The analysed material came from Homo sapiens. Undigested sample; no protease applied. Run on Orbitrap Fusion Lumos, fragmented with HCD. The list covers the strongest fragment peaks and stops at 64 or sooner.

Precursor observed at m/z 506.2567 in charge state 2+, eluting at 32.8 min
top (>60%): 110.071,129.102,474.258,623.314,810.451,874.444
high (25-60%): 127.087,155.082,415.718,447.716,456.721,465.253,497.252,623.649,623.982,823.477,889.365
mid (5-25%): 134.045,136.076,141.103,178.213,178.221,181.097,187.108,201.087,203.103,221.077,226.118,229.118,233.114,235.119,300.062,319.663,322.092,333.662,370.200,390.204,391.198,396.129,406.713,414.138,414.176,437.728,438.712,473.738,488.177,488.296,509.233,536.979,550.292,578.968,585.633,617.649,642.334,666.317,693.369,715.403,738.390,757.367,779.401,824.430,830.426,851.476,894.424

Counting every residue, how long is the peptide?
9 residues in total.

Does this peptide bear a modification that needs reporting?
Yes. Reportable: oxidation on M4.

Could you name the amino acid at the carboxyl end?
That is valine (V).

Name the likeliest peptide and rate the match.
HPRM(ox)GALDV [firm]

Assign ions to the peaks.
immonium H = 110.071; y2 = 233.114; b2 = 235.119; b6²⁺ = 333.662; b7²⁺ = 390.204; y8²⁺ = 437.728; b8-H2O²⁺ = 438.712; b8²⁺ = 447.716; y5 = 474.258; p-H2O²⁺ = 497.252; b6 = 666.317; b7-CH4SO = 715.403; b7 = 779.401; y8-CH4SO = 810.451; b8-CH4SO = 830.426; y8 = 874.444; b8 = 894.424

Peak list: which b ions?
b2, b6, b7 and b8.